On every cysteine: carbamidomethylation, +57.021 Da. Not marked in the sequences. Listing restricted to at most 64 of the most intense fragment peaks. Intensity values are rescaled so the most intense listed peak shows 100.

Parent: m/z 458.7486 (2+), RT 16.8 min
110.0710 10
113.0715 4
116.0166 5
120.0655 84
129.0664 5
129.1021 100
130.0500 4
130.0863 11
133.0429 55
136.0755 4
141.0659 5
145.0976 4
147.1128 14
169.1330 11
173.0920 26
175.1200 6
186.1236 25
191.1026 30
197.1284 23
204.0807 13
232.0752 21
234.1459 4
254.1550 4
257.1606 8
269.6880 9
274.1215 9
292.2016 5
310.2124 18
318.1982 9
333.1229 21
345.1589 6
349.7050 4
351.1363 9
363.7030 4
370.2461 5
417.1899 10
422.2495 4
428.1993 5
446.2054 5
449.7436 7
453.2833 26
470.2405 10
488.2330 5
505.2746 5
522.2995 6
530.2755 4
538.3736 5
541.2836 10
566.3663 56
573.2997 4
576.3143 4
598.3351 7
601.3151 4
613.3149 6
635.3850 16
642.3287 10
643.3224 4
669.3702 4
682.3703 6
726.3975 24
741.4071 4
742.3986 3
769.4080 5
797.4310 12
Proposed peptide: AGKPVICAT
Estimated confidence: secure
Chemical formula: C39H69N11O12S | Calculated mass: 915.4848 Da | Bond coverage: 6 of 8 | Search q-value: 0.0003 | Measured neutral mass: 915.483 Da | Cleavage: one end was not made by the enzyme | Order taken from the database: A1-G2, P4-V5
Peaks accounted for: 120.0655: y1+, 566.3663: b6+, 133.0429: imm C(cam), 191.1026: y2+, 173.0920: y2-H2O+, 453.2833: b5+, 726.3975: b7+, 333.1229: y3-H2O+, 310.2124: PVI internal, 797.4310: b8+, 642.3287: y6-H2O+, 470.2405: PVIC internal, 541.2836: PVICA internal, 351.1363: y3+, 257.1606: b3+, 449.7436: parent-H2O++, 345.1589: ICA internal, 129.0664: b2+, 538.3736: a6+, 446.2054: y4-H2O+, 363.7030: b7++

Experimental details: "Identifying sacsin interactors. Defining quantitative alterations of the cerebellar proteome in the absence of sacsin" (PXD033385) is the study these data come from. Species listed for the study: Homo sapiens and Mus musculus. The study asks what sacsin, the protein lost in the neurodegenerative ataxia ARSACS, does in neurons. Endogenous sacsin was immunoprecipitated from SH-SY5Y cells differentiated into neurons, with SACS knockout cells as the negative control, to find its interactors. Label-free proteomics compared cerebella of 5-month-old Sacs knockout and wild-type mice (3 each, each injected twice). Recorded for this sample: strain: C57BL/6; material: cerebellum; genotype: Sacs knockout; extract: whole tissue lysate (8 M urea); method: Orbitrap Exploris 480. Enzyme used for proteolysis: trypsin. Dissociation method: HCD.